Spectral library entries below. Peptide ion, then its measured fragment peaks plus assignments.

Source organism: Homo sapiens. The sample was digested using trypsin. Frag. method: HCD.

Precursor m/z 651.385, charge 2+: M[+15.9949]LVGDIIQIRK
101.0708 [28] (immonium Q)
110.0710 [38]
120.0810 [73]
129.1021 [65] (y1-H2O)
130.0319 [29]
130.0860 [47] (y1-NH3)
136.0758 [32]
147.1130 [92] (y1)
169.1330 [112]
185.1651 [48]
187.1440 [149]
197.1280 [62] (b2-CH4SO)
215.1391 [131]
233.1317 [716] (a2)
261.1264 [399] (b2)
268.1660 [27]
296.1968 [82] (b3-CH4SO)
303.2128 [69] (y2)
314.2079 [33]
332.2027 [26] (a3)
345.2155 [36]
360.1947 [375] (b3)
416.3008 [48] (y3)
471.7971 [29]
521.3226 [138] (y9++)
532.2427 [87] (b5)
544.3550 [84] (y4)
582.8715 [41]
605.3784 [30]
610.8829 [29]
619.3845 [284] (p-CH4SO++)
629.3575 [36]
657.4374 [115] (y5)
738.3702 [30]
770.5250 [135] (y6)
777.7408 [27]
786.0798 [30]
791.7479 [99]
792.0990 [61]
792.4054 [28]
803.4249 [31]
814.4957 [39]
829.4454 [100]
829.7775 [74]
830.1292 [34]
847.4426 [29]
865.4742 [32]
879.9751 [32]
883.5477 [41]
885.5446 [95] (y7)
913.5751 [29]
925.5800 [29]
942.5723 [999] (y8)
943.0530 [42]
1037.0966 [30]
1038.0779 [32]
1041.4586 [46]
1041.6392 [676] (y9)
1042.6823 [39]
1059.5834 [34]
1087.6216 [57]
1088.1084 [32]
1154.7402 [93]
1164.6998 [85]
Match confidence: 0.99

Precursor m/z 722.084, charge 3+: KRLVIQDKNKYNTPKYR
110.0714 [64]
129.1025 [594]
137.1162 [999]
159.2577 [45]
175.1190 [75] (y1)
181.1397 [98]
226.1202 [56]
230.2886 [53]
233.2631 [47]
243.1453 [56] (internal KN)
250.2011 [65]
268.7484 [50]
276.3160 [45]
287.1342 [47]
326.2404 [45] (internal LVI)
410.3963 [51]
451.8342 [67]
512.6617 [60]
535.2988 [63] (y8++)
539.3324 [73] (b9-H2O++)
539.8261 [74] (b9-NH3++)
548.3339 [56] (b9++)
563.3282 [109] (y4)
585.3237 [396]
592.3200 [67] (y9++)
612.8836 [82]
656.3594 [79] (y10++)
664.3748 [64] (y5)
685.3970 [60] (b11-NH3++)
693.9127 [78] (b11++)
716.0842 [105] (p-H2O+++)
716.4140 [376] (p-NH3+++)
716.6327 [75]
751.4323 [71]
778.4227 [277] (y6)
853.5194 [281] (b7)
909.4827 [60]
940.5142 [61] (y15++)
941.4787 [310] (y7)
981.6133 [83] (b8)
1069.5817 [87] (y8)
1809.1472 [67]
Match confidence: 0.99

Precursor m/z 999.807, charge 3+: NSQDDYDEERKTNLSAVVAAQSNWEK
101.0719 [263] (immonium Q)
129.1030 [114] (y1-H2O)
130.0660 [132] (y2-NH3++)
147.1138 [233] (y1)
159.0927 [166] (immonium W)
174.0888 [214] (a2)
202.0836 [216] (b2)
216.0998 [136] (internal SQ)
258.1461 [175] (y2-H2O)
276.1570 [186] (y2)
312.1322 [128] (b3-H2O)
330.1432 [221] (b3)
445.1702 [136] (b4)
462.2357 [190] (y3)
560.1978 [253] (b5)
576.2782 [127] (y4)
663.3126 [273] (y5)
741.3115 [126] (b12++)
791.3750 [216] (y6)
798.3430 [159] (b13++)
854.8738 [191] (b14++)
862.4088 [644] (y7)
885.4046 [132]
898.3908 [137] (b15++)
925.4000 [129] (b16-NH3++)
927.4391 [151]
933.1355 [181]
933.4484 [999] (y8)
933.9295 [192]
934.9194 [186]
951.5026 [140]
952.0158 [211]
955.5078 [156]
956.4960 [212]
962.1301 [279]
962.4493 [219]
969.4555 [168]
969.9385 [127]
974.4453 [112] (b17-H2O++)
974.9481 [166] (b17-NH3++)
981.4706 [220]
982.4872 [152]
983.4525 [498] (b17++)
993.8248 [154]
994.1366 [704] (p-NH3+++)
1024.9697 [114]
1032.5172 [972] (y9)
1032.9795 [224] (b18++)
1068.5023 [169] (b19++)
1080.5594 [120] (y19++)
1081.0612 [253] (y19++ M+1)
1131.5840 [434] (y10)
1138.0742 [152] (y20++)
1202.6125 [278] (y11)
1203.6328 [221]
1219.6069 [158] (y21++)
1220.1069 [306] (y21++ M+1)
1221.0865 [123]
1277.1094 [133] (y22++)
1289.6493 [382] (y12)
1291.6521 [131]
1334.6342 [275] (y23++)
1390.6437 [125]
1426.6329 [134]
Match confidence: 0.99

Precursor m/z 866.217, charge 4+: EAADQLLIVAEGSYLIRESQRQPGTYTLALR
155.0818 [103] (internal PG)
173.0926 [125] (a2)
175.1195 [140] (y1)
183.0771 [93] (b2-H2O)
187.0716 [91] (internal AD)
199.1806 [57] (internal LL-CO)
201.0878 [116] (b2)
226.1188 [76] (internal QP)
227.1759 [76] (internal LL)
242.1503 [43] (internal QL)
244.0938 [208] (internal DQ)
254.1141 [85] (b3-H2O)
258.1091 [51] (internal AAD)
297.1198 [108]
315.1307 [175] (internal ADQ)
323.1356 [132]
341.1463 [62]
357.1767 [58] (internal DQL)
369.1412 [288] (b4-H2O)
386.1686 [105] (internal AADQ)
428.2129 [43] (internal ADQL)
479.1886 [82]
497.2000 [385] (b5-H2O)
547.2502 [44]
565.2658 [69]
592.2742 [43]
593.2622 [86]
610.2846 [586] (b6-H2O)
628.2952 [44] (b6)
723.3708 [167] (b7-H2O)
741.3723 [49] (b7)
745.9081 [167] (y13++)
751.4053 [45] (y19+++)
770.4203 [332] (y20+++)
801.9305 [51] (y14-NH3++)
808.1002 [49]
810.4279 [48] (y14++)
813.4344 [197] (y21+++)
837.1110 [475] (y22+++)
870.1345 [893] (y23+++)
879.9661 [45] (y15-NH3++)
902.1583 [73]
907.8320 [899] (y24+++)
939.8458 [65]
945.5300 [999] (y25+++)
947.1691 [64]
983.2248 [404] (y26+++)
991.5590 [178] (y9)
1020.2322 [90]
1025.9127 [136] (y27+++)
1026.2389 [306] (y27+++ M+1)
1064.2493 [184] (y28+++)
1087.9236 [228] (y29+++)
1111.5875 [41]
1119.6119 [81] (y10)
1146.6377 [64]
1147.1107 [112]
1211.6293 [68]
1218.1586 [46]
1225.6469 [55]
1246.6500 [60] (y22-NH3++)
1247.1549 [127] (y22-NH3++ M+1)
1274.6829 [80]
1296.1833 [58] (y23-NH3++)
Match confidence: 0.99

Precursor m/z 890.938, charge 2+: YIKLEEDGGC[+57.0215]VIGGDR
129.1032 [999]
136.0767 [207] (immonium Y)
175.1201 [175] (y1)
197.1660 [19]
242.1873 [72] (internal IK)
244.0930 [53]
249.1368 [16]
249.1612 [367] (a2)
277.1560 [135] (b2)
290.1476 [18] (y2)
347.1681 [41] (y3)
371.2295 [43] (internal KLE)
383.1681 [20]
383.2648 [62]
387.1646 [15] (y4-NH3)
391.1942 [21]
404.1909 [226] (y4)
405.2489 [91] (b3)
407.1583 [84]
482.2608 [17]
500.3312 [67] (b4-H2O)
501.3262 [17]
517.2740 [143] (y5)
518.3389 [263] (b4)
590.2881 [18]
615.2998 [47]
616.3408 [37] (y6)
647.3779 [119] (b5)
674.2734 [64]
743.8511 [17] (y14-H2O++)
744.3474 [22] (y14-NH3++)
745.3309 [20]
752.8609 [675] (y14++)
776.3950 [82]
809.4066 [90] (y15++)
814.3826 [22]
833.4088 [116]
834.3992 [41]
848.5042 [22]
881.9259 [142] (p-H2O++)
920.4470 [162]
922.4380 [18]
989.4481 [17]
1005.4487 [295] (y10)
1019.5239 [81]
1020.5108 [42]
1101.5117 [42]
1134.4917 [331] (y11)
1136.4725 [67]
1137.5084 [21]
1147.5850 [107]
1148.5649 [38]
1149.5439 [16]
1244.5941 [18]
1245.5261 [40] (y12-H2O)
1246.5039 [47] (y12-NH3)
1261.6195 [106]
1263.5345 [624] (y12)
1266.5328 [22]
1332.5653 [19]
1374.6777 [16]
1376.6218 [596] (y13)
1504.7152 [129] (y14)
1506.6802 [44]
Match confidence: 0.99

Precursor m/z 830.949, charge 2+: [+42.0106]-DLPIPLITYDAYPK
110.0715 [37]
120.0811 [68]
129.1028 [87] (y1-H2O)
136.0762 [98] (immonium Y)
147.1129 [43] (y1)
153.1390 [76]
157.0614 [76]
163.7764 [33]
165.1025 [44]
183.1495 [906]
197.1279 [53]
199.1808 [45]
201.1239 [56]
201.4875 [45]
207.1142 [112]
211.1445 [510]
212.9489 [38]
225.1237 [999]
226.1543 [55] (y2-H2O)
229.1192 [55]
237.1241 [50]
243.1118 [83]
243.1343 [384] (a2)
244.1652 [155] (y2)
253.1185 [606] (b2-H2O)
271.1294 [298] (b2)
324.2311 [87] (internal LPI)
326.1714 [282]
350.1707 [77] (b3-H2O)
368.1822 [100] (b3)
384.0658 [48]
422.2969 [55]
438.0192 [60]
478.2687 [57] (y4)
519.2968 [101]
590.8166 [67] (y10++)
699.3613 [74]
700.3679 [85]
757.3625 [63]
797.3762 [56]
836.9705 [61]
857.4102 [195] (y7)
858.3983 [74]
898.4344 [208]
915.1015 [67]
970.4833 [104] (y8)
1180.6226 [441] (y10)
1221.6473 [242]
1390.7640 [84] (y12)
1690.0209 [68]
Match confidence: 0.99